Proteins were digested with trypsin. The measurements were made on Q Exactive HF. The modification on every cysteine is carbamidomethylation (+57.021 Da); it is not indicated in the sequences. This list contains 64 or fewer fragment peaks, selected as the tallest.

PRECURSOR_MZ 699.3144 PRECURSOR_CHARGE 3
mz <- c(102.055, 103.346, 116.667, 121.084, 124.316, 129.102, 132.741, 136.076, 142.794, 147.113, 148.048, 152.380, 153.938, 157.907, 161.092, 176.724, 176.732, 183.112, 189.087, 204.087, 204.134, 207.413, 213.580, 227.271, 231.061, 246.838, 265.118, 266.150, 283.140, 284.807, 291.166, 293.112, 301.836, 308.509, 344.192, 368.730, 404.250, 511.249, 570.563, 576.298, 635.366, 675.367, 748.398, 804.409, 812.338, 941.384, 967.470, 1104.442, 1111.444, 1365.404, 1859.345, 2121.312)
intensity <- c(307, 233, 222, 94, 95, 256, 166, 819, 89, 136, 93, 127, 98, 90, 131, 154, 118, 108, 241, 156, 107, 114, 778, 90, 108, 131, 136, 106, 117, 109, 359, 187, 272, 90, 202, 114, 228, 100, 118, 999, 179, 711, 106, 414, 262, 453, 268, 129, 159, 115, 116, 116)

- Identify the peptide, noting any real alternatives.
  TSPPAGTGTDDEYEVGDLSGK [0.99]

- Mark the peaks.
  y6 (576.298); imm(Y) (136.076); y7 (675.367); y8 (804.409); y3 (291.166); imm(E) (102.055); y9 (967.470); y1-H2O (129.102); b2 (189.087); y4 (404.250); internal EY (293.112); b12-H2O (1111.444); internal EY-CO (265.118); y1 (147.113); a2 (161.092); internal DD (231.061); y2 (204.134); internal PPA (266.150); b6 (511.249)

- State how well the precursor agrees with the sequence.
  Calculated m/z: 699.3149; error: -0.7 ppm.

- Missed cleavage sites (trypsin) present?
  None.

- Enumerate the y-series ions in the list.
  y1, y2, y3, y4, y6, y7, y8 and y9.

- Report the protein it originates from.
  Putative serine/threonine-protein kinase (AWC38_SpisGene21655, A0A2B4RCV4), residues 1004 to 1024.